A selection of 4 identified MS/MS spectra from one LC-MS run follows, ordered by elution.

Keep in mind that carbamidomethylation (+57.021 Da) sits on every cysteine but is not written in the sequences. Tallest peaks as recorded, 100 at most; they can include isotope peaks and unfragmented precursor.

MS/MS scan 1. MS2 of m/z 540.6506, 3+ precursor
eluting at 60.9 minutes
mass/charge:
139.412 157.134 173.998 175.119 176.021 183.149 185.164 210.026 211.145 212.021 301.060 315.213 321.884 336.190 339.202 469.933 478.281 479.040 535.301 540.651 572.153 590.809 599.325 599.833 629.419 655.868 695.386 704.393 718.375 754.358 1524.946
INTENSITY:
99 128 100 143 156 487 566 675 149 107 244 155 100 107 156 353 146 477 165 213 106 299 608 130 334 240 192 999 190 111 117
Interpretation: VLPLQNPNN[+0.9840]GKRIR
Confidence: 95%
Lower-ranked matches: none found
Stretches of unproven order: V1-L2, N6-N9, G10-I13
Annotated peaks: y1 175.119 | internal LP-CO 183.149 | a2 185.164 | internal LP 211.145 | y5++ 315.213 | internal PLQ 339.202 | y12+++ 469.933 | y9++ 535.301 | precursor+++ 540.651 | y10-NH3++ 590.809 | y10++ 599.325 | y5 629.419 | y11++ 655.868 | y12++ 704.393

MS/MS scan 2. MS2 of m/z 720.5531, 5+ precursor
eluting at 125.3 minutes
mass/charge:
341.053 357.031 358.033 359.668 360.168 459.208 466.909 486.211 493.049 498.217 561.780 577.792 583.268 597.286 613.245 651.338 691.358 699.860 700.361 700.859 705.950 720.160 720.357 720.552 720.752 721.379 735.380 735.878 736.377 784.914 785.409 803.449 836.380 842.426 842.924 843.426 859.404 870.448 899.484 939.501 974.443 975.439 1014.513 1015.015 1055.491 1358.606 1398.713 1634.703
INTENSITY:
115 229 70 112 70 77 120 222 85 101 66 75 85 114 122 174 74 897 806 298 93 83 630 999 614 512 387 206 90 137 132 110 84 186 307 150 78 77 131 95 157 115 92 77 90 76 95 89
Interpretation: FSHNPYIDPDGVEVTELDVAPFNTHEQIKER as its M+2 isotope
Confidence: 90%
Lower-ranked matches: none found
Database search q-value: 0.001
Stretches of unproven order: F1-N4, Y6-I7, P9-T15, E16-L17, F22-T24, H25-R31
Annotated peaks: internal EVTE 459.208 | y11+++ 466.909 | b4 486.211 | internal PDGVE 498.217 | b5 583.268 | internal PDGVEV 597.286 | y10++ 651.338 | y11++ 699.860 | y11++ isotope 700.361 | y11++ 2nd isotope 700.859 | y12++ 735.380 | y12++ isotope 735.878 | y12++ 2nd isotope 736.377 | y13++ 784.914 | b15++ 836.380 | y14++ 842.426 | y14++ isotope 842.924 | y14++ 2nd isotope 843.426 | b7 859.404 | y7 939.501 | b8 974.443 | b8 isotope 975.439 | b19-H2O++ 1055.491 | y11 1398.713

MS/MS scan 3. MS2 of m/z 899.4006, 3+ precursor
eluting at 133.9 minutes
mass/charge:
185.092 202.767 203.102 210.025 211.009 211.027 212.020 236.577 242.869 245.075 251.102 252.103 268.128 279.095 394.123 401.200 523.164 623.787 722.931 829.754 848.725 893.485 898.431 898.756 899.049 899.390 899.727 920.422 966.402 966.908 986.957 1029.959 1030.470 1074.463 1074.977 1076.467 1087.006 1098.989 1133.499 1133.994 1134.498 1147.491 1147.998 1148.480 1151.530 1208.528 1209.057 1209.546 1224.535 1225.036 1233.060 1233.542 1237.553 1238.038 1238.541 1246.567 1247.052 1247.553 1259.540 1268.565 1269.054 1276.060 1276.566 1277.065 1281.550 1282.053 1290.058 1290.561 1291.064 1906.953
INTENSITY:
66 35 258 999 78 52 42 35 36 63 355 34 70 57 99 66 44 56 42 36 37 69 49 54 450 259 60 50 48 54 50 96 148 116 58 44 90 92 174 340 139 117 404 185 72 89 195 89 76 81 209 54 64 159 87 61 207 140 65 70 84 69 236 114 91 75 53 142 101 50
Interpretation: DYDELSAMWTERYRDGSAFPTSP as its M+2 isotope
Confidence: 90%
Lower-ranked matches: none found
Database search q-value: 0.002
Stretches of unproven order: D1-Y2, S6-D15, G16-F19, P20-T21
Annotated peaks: y2-H2O 185.092 | y2 203.102 | a2 251.102 | a2 isotope 252.103 | b2 279.095 | b3 394.123 | y4 401.200 | b4 523.164 | b15++ 966.402 | b15++ isotope 966.908 | y18++ 1029.959 | y18++ isotope 1030.470 | b19++ 1147.491 | b19++ isotope 1147.998 | y21++ 1208.528 | b21-H2O++ 1237.553 | b21-NH3++ 1238.038 | b21-NH3++ isotope 1238.541 | b21++ 1246.567 | b22-NH3++ 1281.550 | b22-NH3++ isotope 1282.053 | b22++ 1290.058 | b22++ isotope 1290.561 | b22++ 2nd isotope 1291.064

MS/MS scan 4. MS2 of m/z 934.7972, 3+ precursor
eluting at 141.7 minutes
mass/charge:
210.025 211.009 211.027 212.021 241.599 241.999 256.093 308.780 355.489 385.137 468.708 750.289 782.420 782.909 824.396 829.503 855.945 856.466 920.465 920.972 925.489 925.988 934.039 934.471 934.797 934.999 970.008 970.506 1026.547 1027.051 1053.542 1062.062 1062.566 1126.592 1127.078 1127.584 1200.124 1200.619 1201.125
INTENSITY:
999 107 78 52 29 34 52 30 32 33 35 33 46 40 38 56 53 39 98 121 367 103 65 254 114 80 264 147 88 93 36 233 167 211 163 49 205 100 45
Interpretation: GDTEFEALVEFIQGASYDQLISGRR as its M+1 isotope
Confidence: 90%
Lower-ranked matches: none found
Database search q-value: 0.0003
Stretches of unproven order: G1-E4, I12-D18, Q19-R25
Annotated peaks: b3-H2O 256.093 | b4-H2O 385.137 | b7 750.289 | y14++ 782.420 | y7 829.503 | y15++ 855.945 | y16++ 920.465 | y16++ isotope 920.972 | y17++ 970.008 | y17++ isotope 970.506 | y18++ 1026.547 | y18++ isotope 1027.051 | y19-NH3++ 1053.542 | y19++ 1062.062 | y19++ isotope 1062.566 | y20++ 1126.592 | y21++ 1200.124 | y21++ isotope 1200.619 | y21++ 2nd isotope 1201.125

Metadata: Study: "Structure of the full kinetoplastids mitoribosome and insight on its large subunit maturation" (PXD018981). Species listed for the study: Leishmania tarentolae and Trypanosoma cruzi cruzi. Protease used: trypsin. These spectra were measured on Q Exactive.